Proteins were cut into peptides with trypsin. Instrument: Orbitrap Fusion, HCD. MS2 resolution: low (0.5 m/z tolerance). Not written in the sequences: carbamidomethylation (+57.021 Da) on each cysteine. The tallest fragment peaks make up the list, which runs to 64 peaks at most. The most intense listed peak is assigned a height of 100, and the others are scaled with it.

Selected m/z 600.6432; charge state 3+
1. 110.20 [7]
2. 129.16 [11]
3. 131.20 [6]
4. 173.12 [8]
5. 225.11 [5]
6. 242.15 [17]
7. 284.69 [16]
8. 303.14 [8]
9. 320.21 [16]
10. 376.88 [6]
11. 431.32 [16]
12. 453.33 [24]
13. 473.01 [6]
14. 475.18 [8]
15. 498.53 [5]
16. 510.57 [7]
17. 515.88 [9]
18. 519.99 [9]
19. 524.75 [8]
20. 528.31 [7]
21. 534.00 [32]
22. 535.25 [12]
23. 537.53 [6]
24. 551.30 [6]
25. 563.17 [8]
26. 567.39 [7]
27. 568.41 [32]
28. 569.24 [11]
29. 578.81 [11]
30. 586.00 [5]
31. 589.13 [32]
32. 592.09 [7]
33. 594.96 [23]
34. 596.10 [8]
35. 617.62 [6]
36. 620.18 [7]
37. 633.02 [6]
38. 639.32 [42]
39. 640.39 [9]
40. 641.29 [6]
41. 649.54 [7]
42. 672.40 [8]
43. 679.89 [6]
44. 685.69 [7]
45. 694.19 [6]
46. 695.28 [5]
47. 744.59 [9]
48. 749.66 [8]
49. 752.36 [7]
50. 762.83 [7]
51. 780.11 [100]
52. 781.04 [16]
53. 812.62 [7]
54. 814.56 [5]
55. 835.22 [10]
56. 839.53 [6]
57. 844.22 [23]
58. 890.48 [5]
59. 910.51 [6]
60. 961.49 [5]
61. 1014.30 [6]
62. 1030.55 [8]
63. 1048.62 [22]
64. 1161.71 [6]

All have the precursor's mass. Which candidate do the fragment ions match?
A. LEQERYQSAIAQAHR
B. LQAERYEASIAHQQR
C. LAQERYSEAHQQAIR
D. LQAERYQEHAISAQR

Which one? B, LQAERYEASIAHQQR.

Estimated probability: 99%
Marked peaks: H immonium at 110.20, b(2)-NH3 at 225.11, b(2) at 242.15, y(4)++ at 284.69, y(2) at 303.14, y(5)++ at 320.21, y(6)++ at 376.88, y(3) at 431.32, b(9)-H2O++ at 515.88, b(9)++ at 524.75, y(4)-NH3 at 551.30, y(4) at 568.41, y(4) iso1 at 569.24, precursor-H2O+++ at 594.96, y(5) at 639.32, y(5) iso1 at 640.39, y(11)++ at 679.89, y(12)++ at 744.59, b(13)++ at 749.66, y(6) at 752.36, y(13)++ at 780.11, y(14)-H2O++ at 835.22, y(7) at 839.53, y(14)++ at 844.22, b(7) at 890.48, y(8) at 910.51, b(8) at 961.49, b(9)-H2O at 1030.55, b(9) at 1048.62, b(10) at 1161.71